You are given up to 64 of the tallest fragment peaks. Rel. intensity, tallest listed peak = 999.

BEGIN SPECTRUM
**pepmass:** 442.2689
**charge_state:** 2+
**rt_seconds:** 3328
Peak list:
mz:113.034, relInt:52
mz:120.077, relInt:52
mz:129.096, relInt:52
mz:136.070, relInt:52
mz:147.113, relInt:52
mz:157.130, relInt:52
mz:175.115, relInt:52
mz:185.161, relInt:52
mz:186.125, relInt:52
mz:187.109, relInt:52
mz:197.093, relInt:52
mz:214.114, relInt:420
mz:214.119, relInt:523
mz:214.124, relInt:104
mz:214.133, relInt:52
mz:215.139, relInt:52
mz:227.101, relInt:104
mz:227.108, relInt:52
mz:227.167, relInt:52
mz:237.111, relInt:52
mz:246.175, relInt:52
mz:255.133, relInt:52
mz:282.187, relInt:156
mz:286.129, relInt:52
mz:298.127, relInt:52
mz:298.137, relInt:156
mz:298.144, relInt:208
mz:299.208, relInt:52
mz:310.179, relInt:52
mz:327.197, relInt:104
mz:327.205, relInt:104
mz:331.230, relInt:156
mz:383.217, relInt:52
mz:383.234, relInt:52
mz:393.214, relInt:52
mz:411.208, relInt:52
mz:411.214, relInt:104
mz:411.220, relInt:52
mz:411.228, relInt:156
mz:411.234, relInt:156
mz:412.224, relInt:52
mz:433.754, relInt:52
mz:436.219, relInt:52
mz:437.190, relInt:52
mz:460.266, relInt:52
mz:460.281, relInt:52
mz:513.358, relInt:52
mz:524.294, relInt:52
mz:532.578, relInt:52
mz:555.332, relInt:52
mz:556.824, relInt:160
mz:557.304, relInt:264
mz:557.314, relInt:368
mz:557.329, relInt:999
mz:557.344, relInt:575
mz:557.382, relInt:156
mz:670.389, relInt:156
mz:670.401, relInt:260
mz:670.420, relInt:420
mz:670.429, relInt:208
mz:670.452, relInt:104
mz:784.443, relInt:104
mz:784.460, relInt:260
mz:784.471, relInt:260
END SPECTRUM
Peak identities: 147.113 y1 +K, 331.230 y3 +AI, 460.281 y4 +E, 557.329 y5 +P, 670.420 y6 +I, 784.460 y7 +N, 214.119 b2 +VN, 327.205 b3 +I, 327.197 y6-NH3^2, 197.093 b2-NH3, 310.179 b3-NH3, 186.125 a2, 299.208 a3, 433.754 precursor-NH3^2, 411.228 int IPEA
Best candidate: VNIPEAIK (prob. 99%)
Matched intensity: 36%
Bonds covered: 6 of 7
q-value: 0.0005
From protein: Inner membrane ALBINO3-like protein 2, chloroplastic (ALB3.2, Q8LKI3)
Position in protein: 314-321
Organism: Chlamydomonas reinhardtii
Residues whose order the peaks leave open: A6-I7

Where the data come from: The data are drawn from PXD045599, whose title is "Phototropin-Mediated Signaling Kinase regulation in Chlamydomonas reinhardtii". Material from Chlamydomonas reinhardtii was analysed. Enzyme used for proteolysis: trypsin. The data come from TripleTOF 5600.